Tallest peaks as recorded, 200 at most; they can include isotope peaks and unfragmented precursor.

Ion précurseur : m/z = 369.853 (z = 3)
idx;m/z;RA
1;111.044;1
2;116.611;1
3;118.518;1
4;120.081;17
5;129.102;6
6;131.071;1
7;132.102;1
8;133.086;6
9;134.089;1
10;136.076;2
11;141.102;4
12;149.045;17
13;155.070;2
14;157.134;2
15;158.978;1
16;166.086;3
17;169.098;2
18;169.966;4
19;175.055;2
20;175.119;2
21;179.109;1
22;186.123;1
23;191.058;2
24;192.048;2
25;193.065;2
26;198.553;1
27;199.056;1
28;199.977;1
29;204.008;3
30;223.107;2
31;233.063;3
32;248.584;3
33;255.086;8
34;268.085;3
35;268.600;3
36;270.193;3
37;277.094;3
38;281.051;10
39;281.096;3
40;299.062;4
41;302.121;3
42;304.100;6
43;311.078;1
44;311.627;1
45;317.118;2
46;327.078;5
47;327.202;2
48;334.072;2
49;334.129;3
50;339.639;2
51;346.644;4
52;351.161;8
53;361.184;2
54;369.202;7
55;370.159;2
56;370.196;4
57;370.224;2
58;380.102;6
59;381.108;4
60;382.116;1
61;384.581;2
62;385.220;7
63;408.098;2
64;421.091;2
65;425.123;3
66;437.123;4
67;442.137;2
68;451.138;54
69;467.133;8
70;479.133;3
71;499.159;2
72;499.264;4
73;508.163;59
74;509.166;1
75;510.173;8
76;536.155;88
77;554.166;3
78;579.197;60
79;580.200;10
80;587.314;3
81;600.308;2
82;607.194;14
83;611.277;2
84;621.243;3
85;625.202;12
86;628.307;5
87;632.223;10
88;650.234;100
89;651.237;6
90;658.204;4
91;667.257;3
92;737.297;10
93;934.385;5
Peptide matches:
- RLDNEKEGF, 90%
Modified residues: none | Monoisotopic mass: 1106.5356 Da | Explained intensity: 6% | Cleavages seen: 6 of 8 | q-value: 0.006 | Order taken from the database: R1-L2, K6-E7
Fragment ions:
120.081	immonium F
166.086	y1
223.107	y2
270.193	b2
385.220	b3
499.264	b4
600.308	a5
611.277	b5-NH3
628.307	b5

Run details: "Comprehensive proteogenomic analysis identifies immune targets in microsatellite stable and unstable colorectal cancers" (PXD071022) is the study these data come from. The sample analysed here came from Homo sapiens. Sample details: material: primary tumor tissue (colon); clinical group: gastrointestinal stromal tumor; extract: HLA class I peptides (W6/32 immunoprecipitation). No protease was added before measurement. The instrument was Orbitrap Ascend.